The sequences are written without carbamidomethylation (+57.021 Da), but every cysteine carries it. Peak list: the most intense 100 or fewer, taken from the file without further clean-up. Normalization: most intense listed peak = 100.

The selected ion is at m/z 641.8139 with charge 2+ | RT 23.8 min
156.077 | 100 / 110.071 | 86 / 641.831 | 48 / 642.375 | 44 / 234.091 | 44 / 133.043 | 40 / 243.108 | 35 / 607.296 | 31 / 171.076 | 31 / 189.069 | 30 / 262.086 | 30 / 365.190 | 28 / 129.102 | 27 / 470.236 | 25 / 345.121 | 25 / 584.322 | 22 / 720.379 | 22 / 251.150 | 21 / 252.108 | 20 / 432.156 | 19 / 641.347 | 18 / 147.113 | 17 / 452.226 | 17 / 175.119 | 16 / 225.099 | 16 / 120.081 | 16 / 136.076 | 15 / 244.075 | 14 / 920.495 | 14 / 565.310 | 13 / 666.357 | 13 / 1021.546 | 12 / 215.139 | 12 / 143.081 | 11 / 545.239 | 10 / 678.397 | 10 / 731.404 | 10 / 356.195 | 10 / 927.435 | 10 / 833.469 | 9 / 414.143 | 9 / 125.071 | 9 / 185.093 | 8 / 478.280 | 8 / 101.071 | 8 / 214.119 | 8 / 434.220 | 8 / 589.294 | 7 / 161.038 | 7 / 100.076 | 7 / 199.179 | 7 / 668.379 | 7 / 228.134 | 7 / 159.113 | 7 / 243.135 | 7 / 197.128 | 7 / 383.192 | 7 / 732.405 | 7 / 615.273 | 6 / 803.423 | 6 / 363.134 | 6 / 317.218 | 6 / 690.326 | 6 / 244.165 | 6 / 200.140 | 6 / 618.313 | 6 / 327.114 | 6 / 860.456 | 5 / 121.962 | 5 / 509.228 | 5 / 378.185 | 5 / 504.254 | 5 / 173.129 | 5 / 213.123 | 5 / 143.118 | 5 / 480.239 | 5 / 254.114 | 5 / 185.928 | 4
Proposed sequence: CTTSILHNLSH
Reliability: 0.99
Elemental formula: C53H87N17O18S | Share of listed intensity explained: 54% | Backbone bonds with an ion: 9 of 10 | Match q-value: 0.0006 | Measured neutral mass: 1281.613 Da | Cleavage: one end was not made by the enzyme
Matched peaks: y1+ at 156.08, immonium H at 110.07, a2+ at 234.09, a1+ at 133.04, y2+ at 243.11, y5+ at 607.30, b2+ at 262.09, int. LHN at 365.19, y4+ at 470.24, b3-H2O+ at 345.12, y6+ at 720.38, int. LH at 251.15, int. HN at 252.11, b4-H2O+ at 432.16, y4-H2O+ at 452.23, y2-H2O+ at 225.10, b2-H2O+ at 244.08, y8+ at 920.50, y9+ at 1021.55, b5-H2O+ at 545.24, y3+ at 356.20, b8+ at 927.44, y7+ at 833.47, int. ILHN at 478.28, int. NL at 228.13, b3+ at 363.13, int. NL-CO at 200.14

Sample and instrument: The peptides come from proteins digested with trypsin. The fragmentation method was HCD, and the measurements were made on Orbitrap Exploris 240.